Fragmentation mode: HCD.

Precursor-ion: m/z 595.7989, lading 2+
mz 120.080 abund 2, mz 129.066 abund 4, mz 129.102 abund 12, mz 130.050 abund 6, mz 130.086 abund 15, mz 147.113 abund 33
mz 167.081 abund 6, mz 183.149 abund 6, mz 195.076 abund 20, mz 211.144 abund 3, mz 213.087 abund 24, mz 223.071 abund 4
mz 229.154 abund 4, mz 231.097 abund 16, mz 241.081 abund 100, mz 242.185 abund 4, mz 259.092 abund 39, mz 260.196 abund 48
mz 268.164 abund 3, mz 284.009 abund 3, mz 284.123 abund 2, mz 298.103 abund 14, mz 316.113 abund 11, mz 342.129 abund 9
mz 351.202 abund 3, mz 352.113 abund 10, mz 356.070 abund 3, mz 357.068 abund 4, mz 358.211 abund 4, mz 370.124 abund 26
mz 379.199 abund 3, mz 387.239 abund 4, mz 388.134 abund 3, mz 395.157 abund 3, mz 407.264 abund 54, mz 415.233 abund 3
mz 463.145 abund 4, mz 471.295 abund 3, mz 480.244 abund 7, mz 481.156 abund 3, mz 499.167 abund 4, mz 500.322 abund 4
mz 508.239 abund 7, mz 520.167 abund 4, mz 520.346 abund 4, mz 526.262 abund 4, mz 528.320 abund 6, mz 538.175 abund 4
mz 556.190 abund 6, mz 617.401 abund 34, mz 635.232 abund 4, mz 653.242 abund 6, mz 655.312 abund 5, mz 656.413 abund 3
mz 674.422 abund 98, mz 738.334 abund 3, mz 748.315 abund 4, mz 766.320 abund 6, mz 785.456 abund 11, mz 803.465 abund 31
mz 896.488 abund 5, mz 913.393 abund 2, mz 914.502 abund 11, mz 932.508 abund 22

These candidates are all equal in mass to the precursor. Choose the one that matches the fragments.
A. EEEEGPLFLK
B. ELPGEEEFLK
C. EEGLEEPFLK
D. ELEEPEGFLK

A
Compare the matched b and y ions: 10 for A, 3 for B, 6 for C and 3 for D.

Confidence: 0.99
Peaks accounted for:
m/z 120.080: Imm-F
m/z 129.102: y1-H2O+
m/z 130.086: y1-NH3+
m/z 147.113: y1+
m/z 183.149: int. PL-CO
m/z 211.144: int. PL
m/z 231.097: a2+
m/z 241.081: b2-H2O+
m/z 242.185: y2-H2O+
m/z 259.092: b2+
m/z 260.196: y2+
m/z 268.164: int. GPL
m/z 284.123: int. EGP
m/z 298.103: int. EEG-H2O
m/z 316.113: int. EEG
m/z 358.211: int. PLF
m/z 370.124: b3-H2O+
m/z 388.134: b3+
m/z 407.264: y3+
m/z 415.233: int. GPLF
m/z 471.295: int. PLFL
m/z 499.167: b4-H2O+
m/z 520.346: y4+
m/z 556.190: b5-H2O+
m/z 617.401: y5+
m/z 653.242: b6-H2O+
m/z 674.422: y6+
m/z 766.320: b7-H2O+
m/z 785.456: y7-H2O+
m/z 803.465: y7+
m/z 913.393: b8-H2O+
m/z 914.502: y8-H2O+
m/z 932.508: y8+